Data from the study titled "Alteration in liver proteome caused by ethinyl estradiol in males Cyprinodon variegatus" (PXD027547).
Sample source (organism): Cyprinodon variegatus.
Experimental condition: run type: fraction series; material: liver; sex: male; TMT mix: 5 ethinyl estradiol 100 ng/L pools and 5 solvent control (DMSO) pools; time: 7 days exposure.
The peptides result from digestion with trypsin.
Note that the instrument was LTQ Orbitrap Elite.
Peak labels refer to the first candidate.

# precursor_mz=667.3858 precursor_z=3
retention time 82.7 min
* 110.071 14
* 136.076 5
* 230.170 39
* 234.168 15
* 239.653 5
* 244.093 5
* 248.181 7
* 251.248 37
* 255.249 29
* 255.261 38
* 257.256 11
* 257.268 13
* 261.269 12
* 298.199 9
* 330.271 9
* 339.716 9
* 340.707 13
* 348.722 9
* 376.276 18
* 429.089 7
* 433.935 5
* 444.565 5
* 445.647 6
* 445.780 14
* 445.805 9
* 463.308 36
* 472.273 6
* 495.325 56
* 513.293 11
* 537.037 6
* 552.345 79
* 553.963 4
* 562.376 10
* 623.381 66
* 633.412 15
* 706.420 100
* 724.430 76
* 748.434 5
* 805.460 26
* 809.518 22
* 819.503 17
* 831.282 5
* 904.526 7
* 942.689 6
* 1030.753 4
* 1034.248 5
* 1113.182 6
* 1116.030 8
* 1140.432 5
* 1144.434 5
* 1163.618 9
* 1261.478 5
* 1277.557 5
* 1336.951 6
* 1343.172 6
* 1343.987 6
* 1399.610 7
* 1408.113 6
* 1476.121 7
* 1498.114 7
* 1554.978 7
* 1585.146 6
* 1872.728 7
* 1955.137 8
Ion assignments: 706.420 b5-H2O | 552.345 b3 | 724.430 b5 | 623.381 b4 | 495.325 b2 | 230.170 whole tag | 463.308 y2 | 805.460 y6 | 376.276 y1 | 819.503 b6-H2O | 633.412 y4 | 110.071 imm(H) | 513.293 b8²⁺ | 562.376 y3 | 330.271 a1 | 1163.618 y10 | 904.526 y7 | 748.434 y5 | 244.093 int(GDA) | 239.653 b2-NH3²⁺
Possible identities:
* K(+229.16)HGATIMGAVGDAVSK(+229.16) - 0.99
Chemical formula: C81[13C]8H152N22[15N]2O25S
Error: +3.3 ppm
Explained intensity: 59%
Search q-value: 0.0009
Measured neutral mass: 1999.136 Da